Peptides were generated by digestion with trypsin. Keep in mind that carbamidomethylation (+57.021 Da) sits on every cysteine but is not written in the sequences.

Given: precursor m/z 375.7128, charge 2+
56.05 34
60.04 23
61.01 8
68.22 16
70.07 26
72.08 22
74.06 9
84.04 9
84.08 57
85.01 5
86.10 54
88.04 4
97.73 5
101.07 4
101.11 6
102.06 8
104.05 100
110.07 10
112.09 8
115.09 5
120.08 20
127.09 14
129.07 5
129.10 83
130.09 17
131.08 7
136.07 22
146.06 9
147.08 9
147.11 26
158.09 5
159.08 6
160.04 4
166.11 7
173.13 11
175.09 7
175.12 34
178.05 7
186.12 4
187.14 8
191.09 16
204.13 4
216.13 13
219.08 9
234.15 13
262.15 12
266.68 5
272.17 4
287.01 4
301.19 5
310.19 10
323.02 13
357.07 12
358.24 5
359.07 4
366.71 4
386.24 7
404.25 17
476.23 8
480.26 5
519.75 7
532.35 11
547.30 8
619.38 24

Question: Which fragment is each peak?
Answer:
ion	m/z
y1	147.11
y2	234.15
y4	404.25
y5	532.35
y5^2	266.68
y6	619.38
y6^2	310.19
b2	219.08
y1-18	129.10
y1-17	130.09
y2-18	216.13
y4-18	386.24
y6-18^2	301.19
a2	191.09
precursor-18^2	366.71
imm S	60.04
imm K-17	84.08
imm L/I	86.10
imm K	101.11
imm M	104.05

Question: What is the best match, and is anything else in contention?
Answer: MSKGISK, 98%

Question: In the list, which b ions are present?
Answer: b2.

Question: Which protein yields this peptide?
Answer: Beta-D-glucopyranosyl abscisate beta-glucosidase (BGLU18, Q9SE50), residues 129 to 135 (not unique: other genes encoding it, 2).

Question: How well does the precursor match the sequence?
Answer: Theory gives m/z 375.7126; the error is then +0.6 ppm.

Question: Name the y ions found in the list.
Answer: y1, y2, y4, y5 and y6.